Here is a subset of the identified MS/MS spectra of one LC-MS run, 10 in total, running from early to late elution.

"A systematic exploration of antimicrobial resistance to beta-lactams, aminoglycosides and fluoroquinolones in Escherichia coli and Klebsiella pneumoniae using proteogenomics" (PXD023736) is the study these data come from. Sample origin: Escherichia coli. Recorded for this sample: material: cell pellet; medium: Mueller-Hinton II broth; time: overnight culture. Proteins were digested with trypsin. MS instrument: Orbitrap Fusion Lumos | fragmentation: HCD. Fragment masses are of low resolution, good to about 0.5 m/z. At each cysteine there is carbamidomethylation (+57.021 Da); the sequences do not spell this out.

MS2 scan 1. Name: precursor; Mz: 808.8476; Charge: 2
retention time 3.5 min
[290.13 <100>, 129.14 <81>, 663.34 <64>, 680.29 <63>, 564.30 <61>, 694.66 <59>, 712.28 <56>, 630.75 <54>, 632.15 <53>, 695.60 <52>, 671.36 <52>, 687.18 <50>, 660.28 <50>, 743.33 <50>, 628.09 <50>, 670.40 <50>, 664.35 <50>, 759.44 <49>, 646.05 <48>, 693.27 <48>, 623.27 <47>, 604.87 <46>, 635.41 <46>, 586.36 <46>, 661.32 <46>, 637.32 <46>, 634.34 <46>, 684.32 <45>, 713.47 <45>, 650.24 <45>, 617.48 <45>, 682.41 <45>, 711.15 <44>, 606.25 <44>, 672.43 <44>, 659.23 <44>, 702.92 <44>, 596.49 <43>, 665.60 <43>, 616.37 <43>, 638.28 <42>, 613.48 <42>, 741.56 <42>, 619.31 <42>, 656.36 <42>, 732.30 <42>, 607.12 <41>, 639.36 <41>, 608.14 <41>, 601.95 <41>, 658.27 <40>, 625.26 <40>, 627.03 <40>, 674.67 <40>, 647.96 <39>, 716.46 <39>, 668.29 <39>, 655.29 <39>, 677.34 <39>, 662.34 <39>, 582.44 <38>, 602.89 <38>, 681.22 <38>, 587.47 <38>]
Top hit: HTGNM[Oxidation]ADEPETKPSS
Confidence in the match: 0.90
Modified residues: oxidation on M5
Molecular formula: C64H101N19O28S
Theoretical neutral mass: 1615.6784 Da
Precursor error: +1.4 ppm
Backbone bonds with an ion: 2 of 14
Source protein: Glutathione-regulated potassium-efflux system protein KefC (kefC, Q8XA20)
Protein's organism: Escherichia coli
Measured neutral mass: 1615.681 Da
Labelled peaks:
290.13 y3
743.33 b7

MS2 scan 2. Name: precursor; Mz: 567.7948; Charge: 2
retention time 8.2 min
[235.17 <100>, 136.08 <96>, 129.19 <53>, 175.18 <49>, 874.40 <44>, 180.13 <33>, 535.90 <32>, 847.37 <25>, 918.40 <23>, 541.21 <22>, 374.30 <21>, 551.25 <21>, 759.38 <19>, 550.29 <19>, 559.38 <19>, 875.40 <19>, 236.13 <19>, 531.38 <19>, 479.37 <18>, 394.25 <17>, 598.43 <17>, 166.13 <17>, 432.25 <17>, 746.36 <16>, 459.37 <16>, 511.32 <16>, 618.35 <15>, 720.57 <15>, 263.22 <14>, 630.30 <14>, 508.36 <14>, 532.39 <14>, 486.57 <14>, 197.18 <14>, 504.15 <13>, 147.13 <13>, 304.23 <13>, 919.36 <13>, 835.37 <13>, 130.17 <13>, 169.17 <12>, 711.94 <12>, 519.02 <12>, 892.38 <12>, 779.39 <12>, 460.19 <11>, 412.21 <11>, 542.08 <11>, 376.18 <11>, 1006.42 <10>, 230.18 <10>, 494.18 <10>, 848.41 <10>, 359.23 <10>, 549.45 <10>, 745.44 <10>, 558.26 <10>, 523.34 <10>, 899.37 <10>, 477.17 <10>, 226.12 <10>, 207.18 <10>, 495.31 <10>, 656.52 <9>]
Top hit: LM[Oxidation]DEVVKER
Confidence in the match: 0.90
Modified residues: oxidation on M2
Molecular formula: C47H83N13O17S
Theoretical neutral mass: 1133.5751 Da
Precursor error: -0.0 ppm
Backbone bonds with an ion: 8 of 8
Source protein: UPF0229 protein YeaH (yeaH, Q8XDT8)
Protein's organism: Escherichia coli
Measured neutral mass: 1133.575 Da
Labelled peaks:
175.18 y1
304.23 y2
432.25 y3
531.38 y4
630.30 y5
759.38 y6
874.40 y7
511.32 y8++
376.18 b3
875.40 y7 13C

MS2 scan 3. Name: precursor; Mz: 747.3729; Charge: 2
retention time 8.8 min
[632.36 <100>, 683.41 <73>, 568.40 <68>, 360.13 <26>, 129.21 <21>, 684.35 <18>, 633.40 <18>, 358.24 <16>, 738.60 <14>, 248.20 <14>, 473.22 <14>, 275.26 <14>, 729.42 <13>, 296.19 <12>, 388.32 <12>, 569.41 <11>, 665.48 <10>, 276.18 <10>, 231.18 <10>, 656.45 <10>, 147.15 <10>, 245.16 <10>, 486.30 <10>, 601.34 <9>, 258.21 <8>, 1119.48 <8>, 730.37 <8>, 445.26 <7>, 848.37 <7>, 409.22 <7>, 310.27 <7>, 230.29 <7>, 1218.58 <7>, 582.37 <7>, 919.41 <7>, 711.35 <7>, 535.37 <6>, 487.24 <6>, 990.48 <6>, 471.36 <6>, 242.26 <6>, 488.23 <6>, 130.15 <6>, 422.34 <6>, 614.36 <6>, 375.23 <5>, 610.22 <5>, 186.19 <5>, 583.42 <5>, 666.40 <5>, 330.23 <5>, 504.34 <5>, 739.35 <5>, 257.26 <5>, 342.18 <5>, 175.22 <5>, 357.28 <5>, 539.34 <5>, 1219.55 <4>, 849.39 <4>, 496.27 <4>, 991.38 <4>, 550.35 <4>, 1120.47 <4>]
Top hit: QFVEAAHESGKYK
Confidence in the match: 0.98
Modified residues: none
Molecular formula: C67H100N18O21
Theoretical neutral mass: 1492.7310 Da
Precursor error: +0.1 ppm
Backbone bonds with an ion: 10 of 12
Source protein: Uncharacterized oxidoreductase YgjR (ygjR, P42599)
Protein's organism: Escherichia coli
Measured neutral mass: 1492.731 Da
Labelled peaks:
147.15 y1
310.27 y2
582.37 y5
711.35 y6
848.37 y7
919.41 y8
990.48 y9
1119.48 y10
1218.58 y11
683.41 y12++
375.23 b3
504.34 b4
129.21 y1-H2O
258.21 b2-H2O
357.28 b3-H2O
358.24 b3-NH3
486.30 b4-H2O
248.20 a2
738.60 precursor-H2O++
849.39 y7 13C
991.38 y9 13C
1120.47 y10 13C
1219.55 y11 13C

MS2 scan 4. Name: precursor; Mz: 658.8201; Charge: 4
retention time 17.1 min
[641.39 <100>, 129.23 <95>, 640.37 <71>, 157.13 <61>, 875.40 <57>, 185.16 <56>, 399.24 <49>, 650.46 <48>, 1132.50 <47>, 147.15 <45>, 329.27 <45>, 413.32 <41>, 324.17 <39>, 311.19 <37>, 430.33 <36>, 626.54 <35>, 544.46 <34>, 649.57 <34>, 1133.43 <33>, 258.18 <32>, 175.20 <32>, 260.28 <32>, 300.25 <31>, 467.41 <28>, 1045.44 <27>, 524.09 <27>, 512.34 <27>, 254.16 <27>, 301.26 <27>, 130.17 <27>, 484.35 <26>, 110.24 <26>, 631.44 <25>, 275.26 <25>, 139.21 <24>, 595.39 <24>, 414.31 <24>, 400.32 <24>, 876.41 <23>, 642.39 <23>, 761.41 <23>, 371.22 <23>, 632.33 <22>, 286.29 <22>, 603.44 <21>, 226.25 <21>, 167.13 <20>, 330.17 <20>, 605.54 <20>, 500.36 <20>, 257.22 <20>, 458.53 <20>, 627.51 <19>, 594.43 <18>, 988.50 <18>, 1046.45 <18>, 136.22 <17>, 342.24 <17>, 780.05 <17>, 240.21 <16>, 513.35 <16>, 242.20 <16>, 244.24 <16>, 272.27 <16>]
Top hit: ADHPKPDSLISEHPTAQEAM[Oxidation]DAKK
Confidence in the match: 0.90
Modified residues: oxidation on M20
Molecular formula: C111H178N32O40S
Theoretical neutral mass: 2631.2599 Da
Precursor error: -3.3 ppm
Backbone bonds with an ion: 5 of 23
Source protein: Uncharacterized protein YaiA (yaiA, P0AAN7)
Protein's organism: Escherichia coli
Measured neutral mass: 2631.251 Da
Labelled peaks:
147.15 y1
275.26 y2
780.05 y14++
324.17 b3
761.41 b7
257.22 y2-H2O
110.24 H immonium

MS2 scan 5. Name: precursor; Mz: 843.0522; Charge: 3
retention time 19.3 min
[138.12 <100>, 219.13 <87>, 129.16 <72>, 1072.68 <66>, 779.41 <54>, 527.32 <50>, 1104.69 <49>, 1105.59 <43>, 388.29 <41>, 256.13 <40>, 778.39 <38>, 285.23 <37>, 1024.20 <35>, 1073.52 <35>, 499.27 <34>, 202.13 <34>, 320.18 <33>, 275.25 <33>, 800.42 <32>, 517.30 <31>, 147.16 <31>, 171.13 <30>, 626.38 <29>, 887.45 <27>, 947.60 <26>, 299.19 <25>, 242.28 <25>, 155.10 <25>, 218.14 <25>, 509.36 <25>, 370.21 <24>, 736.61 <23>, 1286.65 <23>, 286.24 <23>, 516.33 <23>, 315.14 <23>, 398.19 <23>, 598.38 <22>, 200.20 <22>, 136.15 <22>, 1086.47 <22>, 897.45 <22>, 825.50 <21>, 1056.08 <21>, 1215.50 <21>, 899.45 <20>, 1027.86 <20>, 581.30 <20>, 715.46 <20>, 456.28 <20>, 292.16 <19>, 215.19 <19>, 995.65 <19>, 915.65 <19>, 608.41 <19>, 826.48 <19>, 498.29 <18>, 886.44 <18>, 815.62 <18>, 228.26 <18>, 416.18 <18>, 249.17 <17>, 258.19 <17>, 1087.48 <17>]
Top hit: AM[Oxidation]TPGCTVQACGLRDNM[Oxidation]DELKK
Confidence in the match: 0.90
Modified residues: oxidation on M2 and oxidation on M17
Molecular formula: C100H171N31O37S4
Theoretical neutral mass: 2526.1335 Da
Precursor error: +0.5 ppm
Backbone bonds with an ion: 12 of 21
Source protein: Putative peroxiredoxin bcp (bcp, P0AE54)
Protein's organism: Escherichia coli
Measured neutral mass: 2526.135 Da
Labelled peaks:
147.16 y1
275.25 y2
138.12 y2++
388.29 y3
517.30 y4
779.41 y6
499.27 y12+++
598.38 y15+++
947.60 y16++
1027.86 y17++
1056.08 y18++
1104.69 y19++
219.13 b2
320.18 b3
129.16 y1-H2O
258.19 y2-NH3
456.28 b5-H2O
292.16 a3

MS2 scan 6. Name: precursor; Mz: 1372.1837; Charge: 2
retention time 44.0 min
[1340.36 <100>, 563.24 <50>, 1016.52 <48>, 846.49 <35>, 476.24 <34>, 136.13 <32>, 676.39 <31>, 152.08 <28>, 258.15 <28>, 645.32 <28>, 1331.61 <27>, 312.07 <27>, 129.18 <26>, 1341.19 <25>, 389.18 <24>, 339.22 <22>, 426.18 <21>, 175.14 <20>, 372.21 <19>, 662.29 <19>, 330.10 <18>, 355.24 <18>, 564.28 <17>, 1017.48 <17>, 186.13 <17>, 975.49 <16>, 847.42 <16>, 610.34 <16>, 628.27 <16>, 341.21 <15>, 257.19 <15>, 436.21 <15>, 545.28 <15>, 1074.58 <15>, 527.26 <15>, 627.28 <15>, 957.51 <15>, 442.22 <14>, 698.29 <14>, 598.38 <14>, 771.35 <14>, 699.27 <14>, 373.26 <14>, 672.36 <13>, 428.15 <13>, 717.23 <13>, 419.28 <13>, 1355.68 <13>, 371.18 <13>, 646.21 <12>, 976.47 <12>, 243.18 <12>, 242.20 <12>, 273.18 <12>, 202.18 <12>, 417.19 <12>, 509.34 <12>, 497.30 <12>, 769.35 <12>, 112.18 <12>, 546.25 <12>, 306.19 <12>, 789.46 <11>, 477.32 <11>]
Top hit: ANSSTTTAAEPLKM[Oxidation]SYVEGLLSSNQK
Confidence in the match: 0.90
Modified residues: oxidation on M14
Molecular formula: C115H191N31O44S
Theoretical neutral mass: 2742.3382 Da
Precursor error: +5.3 ppm
Backbone bonds with an ion: 10 of 25
Source protein: Phosphate acetyltransferase (pta, P0A9M8)
Protein's organism: Escherichia coli
Measured neutral mass: 2742.353 Da
Labelled peaks:
389.18 y3
476.24 y4
563.24 y5
676.39 y6
789.46 y7
846.49 y8
975.49 y9
1074.58 y10
186.13 b2
273.18 b3
257.19 y2-H2O
258.15 y2-NH3
371.18 y3-H2O
372.21 y3-NH3
957.51 y9-H2O
645.32 b7-H2O
717.23 b8-NH3
545.28 y5-H2O or b6-NH3
136.13 Y immonium
477.32 y4 13C
564.28 y5 13C
847.42 y8 13C
976.47 y9 13C

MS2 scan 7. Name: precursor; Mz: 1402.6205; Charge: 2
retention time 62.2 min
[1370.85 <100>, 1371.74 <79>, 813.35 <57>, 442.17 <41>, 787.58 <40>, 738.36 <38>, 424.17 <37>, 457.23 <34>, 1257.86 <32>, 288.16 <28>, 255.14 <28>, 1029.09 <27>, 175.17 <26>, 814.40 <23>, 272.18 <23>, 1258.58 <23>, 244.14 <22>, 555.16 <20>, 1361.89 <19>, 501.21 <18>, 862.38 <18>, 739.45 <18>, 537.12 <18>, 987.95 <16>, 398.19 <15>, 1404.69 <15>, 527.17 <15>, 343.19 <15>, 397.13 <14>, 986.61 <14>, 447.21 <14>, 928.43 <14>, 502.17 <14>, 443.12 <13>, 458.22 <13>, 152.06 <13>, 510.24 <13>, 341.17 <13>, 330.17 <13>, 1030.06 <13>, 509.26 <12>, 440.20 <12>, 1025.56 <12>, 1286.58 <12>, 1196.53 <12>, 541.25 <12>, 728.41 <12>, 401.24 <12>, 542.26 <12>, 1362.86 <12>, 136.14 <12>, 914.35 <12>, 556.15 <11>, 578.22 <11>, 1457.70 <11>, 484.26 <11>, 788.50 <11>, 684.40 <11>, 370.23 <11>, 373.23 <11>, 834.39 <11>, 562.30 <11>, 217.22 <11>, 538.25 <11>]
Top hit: [Gln->pyro-Glu]-QDNTIEM[Oxidation]ASLESCIREDLNENAPR
Confidence in the match: 0.99
Modified residues: cyclisation to pyroglutamate on the N-terminus and oxidation on M7
Molecular formula: C112H182N34O46S2
Theoretical neutral mass: 2803.2389 Da
Precursor error: -4.4 ppm
Backbone bonds with an ion: 11 of 23
Source protein: Glutamine--tRNA ligase (glnS, Q8X9H8)
Protein's organism: Escherichia coli
Measured neutral mass: 2803.226 Da
Labelled peaks:
175.17 y1
272.18 y2
343.19 y3
457.23 y4
813.35 y7
928.43 y8
787.58 y13++
341.17 b3
442.17 b4
555.16 b5
684.40 b6
255.14 y2-NH3
440.20 y4-NH3
1196.53 y10-NH3
424.17 b4-H2O
527.17 a5
443.12 b4 13C
458.22 y4 13C
814.40 y7 13C

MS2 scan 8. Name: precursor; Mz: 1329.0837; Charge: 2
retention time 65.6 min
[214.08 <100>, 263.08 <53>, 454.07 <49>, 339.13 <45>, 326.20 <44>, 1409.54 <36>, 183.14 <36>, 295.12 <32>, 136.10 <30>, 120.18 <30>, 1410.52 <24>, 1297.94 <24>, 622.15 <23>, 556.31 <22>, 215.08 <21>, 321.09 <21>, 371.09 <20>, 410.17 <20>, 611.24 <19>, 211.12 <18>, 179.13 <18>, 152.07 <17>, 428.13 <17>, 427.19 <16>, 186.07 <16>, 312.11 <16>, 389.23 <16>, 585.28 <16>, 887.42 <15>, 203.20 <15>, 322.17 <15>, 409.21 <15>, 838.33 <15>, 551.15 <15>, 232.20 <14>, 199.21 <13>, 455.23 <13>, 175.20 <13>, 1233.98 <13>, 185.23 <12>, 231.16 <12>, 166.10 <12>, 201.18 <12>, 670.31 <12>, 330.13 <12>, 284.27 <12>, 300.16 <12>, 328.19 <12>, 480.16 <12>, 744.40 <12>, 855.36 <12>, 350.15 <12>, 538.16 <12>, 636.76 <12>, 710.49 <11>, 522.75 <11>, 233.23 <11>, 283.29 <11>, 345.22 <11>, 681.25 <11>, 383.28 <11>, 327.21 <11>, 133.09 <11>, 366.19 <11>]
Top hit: FM[Oxidation]PLDTENGQVPERLDFELACC
Confidence in the match: 0.90
Modified residues: oxidation on M2
Molecular formula: C113H173N29O39S3
Theoretical neutral mass: 2656.1608 Da
Precursor error: -3.0 ppm
Backbone bonds with an ion: 5 of 21
Source protein: Cell division protein ZapD (zapD, Q8X988)
Protein's organism: Escherichia coli
Measured neutral mass: 2656.153 Da
Labelled peaks:
179.13 y1
339.13 y2
410.17 y3
1409.54 y11
295.12 b2
321.09 y2-H2O
1410.52 y11 13C

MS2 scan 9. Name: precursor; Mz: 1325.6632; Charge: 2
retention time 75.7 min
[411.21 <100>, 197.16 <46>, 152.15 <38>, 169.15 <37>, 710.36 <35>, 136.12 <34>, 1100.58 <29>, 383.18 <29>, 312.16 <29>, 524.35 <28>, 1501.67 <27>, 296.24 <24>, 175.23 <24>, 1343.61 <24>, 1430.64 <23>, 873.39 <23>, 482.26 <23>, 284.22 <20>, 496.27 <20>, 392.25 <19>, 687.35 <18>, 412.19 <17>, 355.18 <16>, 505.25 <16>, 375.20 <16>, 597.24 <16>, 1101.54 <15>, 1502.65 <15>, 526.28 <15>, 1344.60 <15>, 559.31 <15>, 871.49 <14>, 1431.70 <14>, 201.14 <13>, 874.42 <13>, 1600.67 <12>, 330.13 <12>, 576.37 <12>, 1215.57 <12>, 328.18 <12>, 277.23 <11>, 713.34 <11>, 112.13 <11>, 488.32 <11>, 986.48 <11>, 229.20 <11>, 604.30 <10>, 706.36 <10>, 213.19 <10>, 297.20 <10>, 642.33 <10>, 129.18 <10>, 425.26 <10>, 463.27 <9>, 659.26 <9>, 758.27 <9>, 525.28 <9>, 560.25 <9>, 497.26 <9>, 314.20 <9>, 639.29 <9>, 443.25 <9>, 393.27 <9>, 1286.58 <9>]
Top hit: ADPVVDIYLVASGADTQSAAM[Oxidation]ALAER
Confidence in the match: 0.90
Modified residues: oxidation on M21
Molecular formula: C113H184N30O41S
Theoretical neutral mass: 2649.2956 Da
Precursor error: +6.1 ppm
Backbone bonds with an ion: 12 of 25
Source protein: Histidine--tRNA ligase (hisS, P60908)
Protein's organism: Escherichia coli
Measured neutral mass: 2649.312 Da
Labelled peaks:
175.23 y1
375.20 y3
488.32 y4
559.31 y5
706.36 y6
284.22 b3
383.18 b4
482.26 b5
597.24 b6
710.36 b7
873.39 b8
986.48 b9
169.15 b2-H2O
355.18 a4
1215.57 a12
136.12 Y immonium
874.42 b8 13C

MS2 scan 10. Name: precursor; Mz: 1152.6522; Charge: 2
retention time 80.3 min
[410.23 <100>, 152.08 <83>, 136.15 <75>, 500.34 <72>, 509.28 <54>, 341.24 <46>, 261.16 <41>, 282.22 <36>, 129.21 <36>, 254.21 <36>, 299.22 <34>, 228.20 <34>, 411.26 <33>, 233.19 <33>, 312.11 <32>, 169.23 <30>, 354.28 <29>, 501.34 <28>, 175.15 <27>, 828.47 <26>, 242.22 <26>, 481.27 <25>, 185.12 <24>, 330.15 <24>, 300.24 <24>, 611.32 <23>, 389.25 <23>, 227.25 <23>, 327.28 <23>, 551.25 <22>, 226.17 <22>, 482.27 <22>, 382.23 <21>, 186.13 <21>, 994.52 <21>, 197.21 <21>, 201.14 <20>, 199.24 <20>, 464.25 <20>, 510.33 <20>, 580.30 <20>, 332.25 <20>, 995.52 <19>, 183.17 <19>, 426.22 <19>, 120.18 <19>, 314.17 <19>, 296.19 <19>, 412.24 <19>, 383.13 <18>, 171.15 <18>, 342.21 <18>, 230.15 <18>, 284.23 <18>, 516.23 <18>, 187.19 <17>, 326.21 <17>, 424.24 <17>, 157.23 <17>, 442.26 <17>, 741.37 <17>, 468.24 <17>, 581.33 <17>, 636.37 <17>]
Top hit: [Gln->pyro-Glu]-QGIQVATGDGILNLLSLQPAGKK
Confidence in the match: 0.90
Modified residues: cyclisation to pyroglutamate on the N-terminus
Molecular formula: C102H174N28O32
Theoretical neutral mass: 2303.2849 Da
Precursor error: +2.1 ppm
Backbone bonds with an ion: 8 of 22
Source protein: Methionyl-tRNA formyltransferase (fmt, Q8X8F1)
Protein's organism: Escherichia coli
Measured neutral mass: 2303.290 Da
Labelled peaks:
332.25 y3
500.34 y5
741.37 y7
828.47 y8
282.22 b3
410.23 b4
509.28 b5
580.30 b6
129.21 y1-H2O
314.17 y3-H2O
611.32 y6-NH3
152.08 b2-NH3
254.21 a3
382.23 a4
481.27 a5
411.26 b4 13C
501.34 y5 13C
510.33 b5 13C